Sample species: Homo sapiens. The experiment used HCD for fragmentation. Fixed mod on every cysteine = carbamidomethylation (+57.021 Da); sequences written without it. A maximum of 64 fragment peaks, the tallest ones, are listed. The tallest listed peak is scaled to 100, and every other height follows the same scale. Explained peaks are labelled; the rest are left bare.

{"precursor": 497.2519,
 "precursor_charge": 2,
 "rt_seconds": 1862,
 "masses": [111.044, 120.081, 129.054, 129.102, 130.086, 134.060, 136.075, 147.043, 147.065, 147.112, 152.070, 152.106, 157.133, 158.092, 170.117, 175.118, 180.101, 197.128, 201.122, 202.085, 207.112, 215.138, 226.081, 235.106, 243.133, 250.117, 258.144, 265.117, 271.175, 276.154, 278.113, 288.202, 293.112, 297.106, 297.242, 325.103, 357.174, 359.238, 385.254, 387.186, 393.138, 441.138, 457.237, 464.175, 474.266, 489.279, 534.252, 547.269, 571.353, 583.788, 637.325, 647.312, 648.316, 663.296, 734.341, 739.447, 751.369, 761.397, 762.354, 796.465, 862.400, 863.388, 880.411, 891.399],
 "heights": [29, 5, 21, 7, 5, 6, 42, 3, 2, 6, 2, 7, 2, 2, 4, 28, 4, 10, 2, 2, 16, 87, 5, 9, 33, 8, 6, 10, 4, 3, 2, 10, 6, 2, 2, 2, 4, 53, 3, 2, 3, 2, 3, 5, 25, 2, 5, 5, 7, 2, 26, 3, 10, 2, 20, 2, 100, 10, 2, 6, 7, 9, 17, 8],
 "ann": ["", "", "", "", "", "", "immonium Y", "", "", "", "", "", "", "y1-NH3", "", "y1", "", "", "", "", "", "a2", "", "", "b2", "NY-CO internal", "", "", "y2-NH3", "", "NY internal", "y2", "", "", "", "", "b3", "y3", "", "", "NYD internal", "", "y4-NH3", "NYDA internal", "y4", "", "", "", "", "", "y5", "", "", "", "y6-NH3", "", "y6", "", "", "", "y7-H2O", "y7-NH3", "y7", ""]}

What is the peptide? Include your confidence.
LENYDAIR
Reliability: 99%